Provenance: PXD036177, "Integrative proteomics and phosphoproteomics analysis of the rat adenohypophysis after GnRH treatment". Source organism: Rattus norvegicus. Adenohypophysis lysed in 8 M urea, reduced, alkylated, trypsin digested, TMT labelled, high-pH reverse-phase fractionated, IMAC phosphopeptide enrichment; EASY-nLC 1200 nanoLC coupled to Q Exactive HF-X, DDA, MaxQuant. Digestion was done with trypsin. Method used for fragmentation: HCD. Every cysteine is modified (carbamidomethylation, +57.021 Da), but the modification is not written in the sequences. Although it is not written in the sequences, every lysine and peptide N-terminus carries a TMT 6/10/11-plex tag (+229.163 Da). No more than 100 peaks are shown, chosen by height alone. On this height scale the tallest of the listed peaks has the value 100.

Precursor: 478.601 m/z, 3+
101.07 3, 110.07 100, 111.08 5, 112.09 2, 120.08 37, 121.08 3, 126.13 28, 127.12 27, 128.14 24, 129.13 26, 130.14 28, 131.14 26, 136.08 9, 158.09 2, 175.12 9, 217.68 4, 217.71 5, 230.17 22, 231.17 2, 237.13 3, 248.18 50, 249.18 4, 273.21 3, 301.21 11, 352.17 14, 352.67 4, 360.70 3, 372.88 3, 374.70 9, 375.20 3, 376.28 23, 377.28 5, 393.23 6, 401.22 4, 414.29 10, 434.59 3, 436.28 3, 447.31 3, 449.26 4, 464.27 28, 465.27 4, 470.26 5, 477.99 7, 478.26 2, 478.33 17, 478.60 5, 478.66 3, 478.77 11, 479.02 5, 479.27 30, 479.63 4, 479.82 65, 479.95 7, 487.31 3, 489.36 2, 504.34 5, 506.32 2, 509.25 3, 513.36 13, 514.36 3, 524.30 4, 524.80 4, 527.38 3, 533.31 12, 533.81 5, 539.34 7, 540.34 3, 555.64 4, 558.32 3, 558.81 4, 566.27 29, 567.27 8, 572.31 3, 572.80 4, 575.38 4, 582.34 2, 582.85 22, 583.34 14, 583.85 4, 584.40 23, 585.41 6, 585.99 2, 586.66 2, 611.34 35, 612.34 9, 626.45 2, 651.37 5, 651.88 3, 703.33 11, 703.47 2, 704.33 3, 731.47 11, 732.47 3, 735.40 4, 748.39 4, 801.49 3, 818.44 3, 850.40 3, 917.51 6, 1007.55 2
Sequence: AIVAFHGGNYR
Confidence: 0.99
Modified residues: only the fixed ones
Elemental formula: C63[13C]4H101N18[15N]O16
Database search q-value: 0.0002
Protein match: SIX homeobox 6 (Six6, D3ZCC7)
Residues: 58-68
Species: Rattus norvegicus
Precursor neutral mass: 1432.781 Da
Explained peaks: 175.12 (y1); 509.25 (y4); 566.27 (y5); 703.33 (y6); 352.17 (y6^2+); 850.40 (y7); 301.21 (b1); 414.29 (b2); 513.36 (b3); 584.40 (b4); 731.47 (b5); 158.09 (y1-NH3); 273.21 (a1); 703.47 (a5); 478.60 (precursor^3+); 110.07 (immonium H); 112.09 (immonium R-NH3); 120.08 (immonium F); 136.08 (immonium Y); 230.17 (intact tag); 126.13 (reporter ion); 127.12 (reporter ion); 128.14 (reporter ion); 129.13 (reporter ion); 130.14 (reporter ion); 131.14 (reporter ion); 111.08 (immonium H M+1); 121.08 (immonium F M+1); 231.17 (intact tag M+1); 352.67 (y6^2+ M+1); 514.36 (b3 M+1); 567.27 (y5 M+1); 585.41 (b4 M+1); 704.33 (y6 M+1); 732.47 (b5 M+1)